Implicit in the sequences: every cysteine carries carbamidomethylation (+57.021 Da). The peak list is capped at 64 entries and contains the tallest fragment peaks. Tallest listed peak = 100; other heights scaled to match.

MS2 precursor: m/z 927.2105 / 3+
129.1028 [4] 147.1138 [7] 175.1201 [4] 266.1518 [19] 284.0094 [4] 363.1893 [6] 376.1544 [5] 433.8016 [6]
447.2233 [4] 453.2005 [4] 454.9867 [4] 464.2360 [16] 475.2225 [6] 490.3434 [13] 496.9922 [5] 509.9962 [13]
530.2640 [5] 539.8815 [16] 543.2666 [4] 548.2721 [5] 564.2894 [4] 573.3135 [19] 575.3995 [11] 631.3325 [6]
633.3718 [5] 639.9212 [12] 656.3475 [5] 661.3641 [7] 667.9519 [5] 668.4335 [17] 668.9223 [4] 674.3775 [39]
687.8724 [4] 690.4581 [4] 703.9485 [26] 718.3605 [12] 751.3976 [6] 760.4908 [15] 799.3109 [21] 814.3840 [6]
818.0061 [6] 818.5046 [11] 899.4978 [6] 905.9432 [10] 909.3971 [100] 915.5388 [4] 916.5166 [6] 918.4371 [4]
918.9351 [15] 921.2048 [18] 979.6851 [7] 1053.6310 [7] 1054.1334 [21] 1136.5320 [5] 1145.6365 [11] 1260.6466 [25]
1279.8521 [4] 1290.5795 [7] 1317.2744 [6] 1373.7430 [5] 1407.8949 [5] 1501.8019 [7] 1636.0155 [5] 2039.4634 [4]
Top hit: KKRLNIIIVAEGAIDTQNKPITSEK
Confidence: confident, 99%
Chemical formula: C122H215N35O38; Backbone bonds with an ion: 15 of 24; Protein: ATP-dependent 6-phosphofructokinase, platelet type (PFKP, Q01813); Position in protein: 263-287; Taxon: Homo sapiens; Residues the ladder does not order: R3-I7, T16-Q17, N18-K19, P20-I21, S23-E24
Matched peaks:
- 129.10: b2^2
- 147.11: y1
- 363.19: y3
- 433.80: b7^2
- 464.24: y4
- 490.34: b8^2
- 539.88: b9^2
- 573.31: y10^2
- 575.40: b10^2
- 639.92: b11^2
- 668.43: b12^2
- 674.38: y6
- 703.95: b13^2
- 751.40: y14^2
- 760.49: b14^2
- 818.01: b15^2
- 818.50: b15^2+i
- 899.50: y8-NH3
- 916.52: y8
- 921.20: p-H2O^3
- 979.69: b8
- 1053.63: b19^2
- 1145.64: y10
- 1260.65: y11
- 1317.27: b24^2
- 1373.74: y12
- 1501.80: y14

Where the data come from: The specimen is from Homo sapiens. Proteolytic enzyme: trypsin. Fragmentation by HCD.